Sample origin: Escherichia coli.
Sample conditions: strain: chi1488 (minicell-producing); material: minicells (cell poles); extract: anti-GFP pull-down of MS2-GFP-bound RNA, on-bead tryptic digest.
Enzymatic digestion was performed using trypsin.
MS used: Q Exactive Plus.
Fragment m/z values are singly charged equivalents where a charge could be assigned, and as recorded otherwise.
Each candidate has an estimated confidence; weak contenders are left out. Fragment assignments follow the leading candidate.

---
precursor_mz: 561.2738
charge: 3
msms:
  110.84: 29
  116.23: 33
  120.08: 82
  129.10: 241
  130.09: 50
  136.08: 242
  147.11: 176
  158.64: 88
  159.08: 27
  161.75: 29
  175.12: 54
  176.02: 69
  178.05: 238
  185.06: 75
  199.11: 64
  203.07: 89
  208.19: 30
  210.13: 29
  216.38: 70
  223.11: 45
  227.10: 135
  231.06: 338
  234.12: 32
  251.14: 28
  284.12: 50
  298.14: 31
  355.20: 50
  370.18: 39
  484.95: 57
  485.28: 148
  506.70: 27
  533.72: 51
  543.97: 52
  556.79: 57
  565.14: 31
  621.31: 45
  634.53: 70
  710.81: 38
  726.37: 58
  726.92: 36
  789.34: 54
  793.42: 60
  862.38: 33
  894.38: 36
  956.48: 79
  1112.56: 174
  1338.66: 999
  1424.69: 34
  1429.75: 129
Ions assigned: y1 +K at 147.11, y6 at 793.42, y7 +Y at 956.48, y9 +GV at 1112.56, y9++ at 556.79, y10++ +E at 621.31, y11 +P at 1338.66, y12++ +L at 726.37, b2 +DD at 231.06, y1-H2O at 129.10, y1-NH3 at 130.09, a2 at 203.07, int(PE-CO) at 199.11, int(PE) at 227.10, int(PEG) at 284.12, F immonium at 120.08, Y immonium at 136.08
Possible identities:
1) DDLPEGVYNEQFKK | 99%
Modified residues: none | Error: +0.0 ppm | Intensity explained: 62% | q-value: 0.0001 | Taxon: Escherichia coli | Measured neutral mass: 1680.800 Da | Residues whose order the peaks leave open: G6-V7, N9-K13